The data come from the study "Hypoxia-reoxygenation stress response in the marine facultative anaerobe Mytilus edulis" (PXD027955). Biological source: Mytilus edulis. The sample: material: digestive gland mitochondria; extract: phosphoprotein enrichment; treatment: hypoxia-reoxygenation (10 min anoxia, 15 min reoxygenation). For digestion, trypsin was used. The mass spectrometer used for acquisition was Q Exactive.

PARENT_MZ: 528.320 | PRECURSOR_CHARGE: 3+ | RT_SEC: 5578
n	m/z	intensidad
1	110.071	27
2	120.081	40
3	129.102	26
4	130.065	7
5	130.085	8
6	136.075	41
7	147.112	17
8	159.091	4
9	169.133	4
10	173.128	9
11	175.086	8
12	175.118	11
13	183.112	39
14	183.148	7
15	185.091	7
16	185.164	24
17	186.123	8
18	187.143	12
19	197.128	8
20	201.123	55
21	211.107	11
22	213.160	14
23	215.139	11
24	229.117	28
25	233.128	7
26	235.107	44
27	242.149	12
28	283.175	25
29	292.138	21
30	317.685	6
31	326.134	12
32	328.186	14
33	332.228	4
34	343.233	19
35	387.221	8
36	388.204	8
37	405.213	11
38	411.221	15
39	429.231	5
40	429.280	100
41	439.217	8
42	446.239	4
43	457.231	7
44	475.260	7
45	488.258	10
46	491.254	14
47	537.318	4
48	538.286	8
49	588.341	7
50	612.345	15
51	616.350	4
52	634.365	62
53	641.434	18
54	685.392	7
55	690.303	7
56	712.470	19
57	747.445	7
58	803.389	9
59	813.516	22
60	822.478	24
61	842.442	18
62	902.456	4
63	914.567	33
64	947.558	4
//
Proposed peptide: EVDIVITTALVPGKK
Posterior probability: 0.99
Modifications: none
Calculated mass: 1581.9342 Da
Share of listed intensity explained: 40%
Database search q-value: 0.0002
Source protein: proton-translocating NAD(P)(+) transhydrogenase (MEDL_67660, A0A8S3VMN0)
Protein positions: 302-316
Precursor neutral mass: 1581.938 Da
Labelled peaks: {"129.10": "y1-H2O+", "130.09": "y1-NH3+", "147.11": "y1+", "201.12": "a2+", "211.11": "b2-H2O+", "229.12": "b2+", "283.18": "int PGK", "326.13": "b3-H2O+", "328.19": "int VDI", "332.23": "y3+", "387.22": "int ITTA", "429.23": "a4+", "429.28": "y4+", "439.22": "b4-H2O+", "457.23": "b4+", "538.29": "b5-H2O+", "641.43": "y6+", "712.47": "y7+", "813.52": "y8+", "914.57": "y9+"}